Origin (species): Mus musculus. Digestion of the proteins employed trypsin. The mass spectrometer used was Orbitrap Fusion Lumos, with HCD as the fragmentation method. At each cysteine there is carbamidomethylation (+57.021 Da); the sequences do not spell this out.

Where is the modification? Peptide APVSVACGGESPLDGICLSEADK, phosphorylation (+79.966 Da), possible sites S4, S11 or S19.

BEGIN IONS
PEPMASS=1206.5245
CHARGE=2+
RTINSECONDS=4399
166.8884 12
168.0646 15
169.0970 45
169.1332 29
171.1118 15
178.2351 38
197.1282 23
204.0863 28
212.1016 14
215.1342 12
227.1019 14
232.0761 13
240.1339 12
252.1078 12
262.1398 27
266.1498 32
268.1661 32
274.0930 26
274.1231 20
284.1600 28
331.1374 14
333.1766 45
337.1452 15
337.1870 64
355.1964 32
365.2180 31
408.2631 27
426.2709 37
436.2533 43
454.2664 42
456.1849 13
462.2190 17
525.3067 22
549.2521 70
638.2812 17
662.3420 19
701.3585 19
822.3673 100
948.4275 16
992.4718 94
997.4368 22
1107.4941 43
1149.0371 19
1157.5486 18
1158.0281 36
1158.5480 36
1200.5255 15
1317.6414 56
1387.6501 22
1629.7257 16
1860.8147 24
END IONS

S11 bears the modification, and the peptide is APVSVACGGES[Phospho]PLDGICLSEADK. There is a fit between b4 at 355.1964, b5 at 454.2664 and b6 at 525.3067 and S11, and none between b4 at 355.1964, b5 at 454.2664 and b6 at 525.3067 and S4. Looking at y5 at 549.2521, y7 at 822.3673 and y9 at 992.4718, the match is with S11, not with S19.

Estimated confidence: 99%
Ion assignments: {"b2": 169.0970, "int PV-CO": 169.1332, "int VA": 171.1118, "int PV": 197.1282, "int AC": 232.0761, "y2": 262.1398, "int PVS-H2O": 266.1498, "b3": 268.1661, "int IC": 274.1231, "int PVS": 284.1600, "y3": 333.1766, "b4-H2O": 337.1870, "b4": 355.1964, "a5": 426.2709, "b5-H2O": 436.2533, "b5": 454.2664, "y4": 462.2190, "b6": 525.3067, "y5": 549.2521, "y6": 662.3420, "y7": 822.3673, "y9": 992.4718, "b11-H3PO4": 997.4368, "y10": 1107.4941, "parent-H3PO4^2+": 1157.5486, "y12": 1317.6414, "y18-H3PO4": 1860.8147}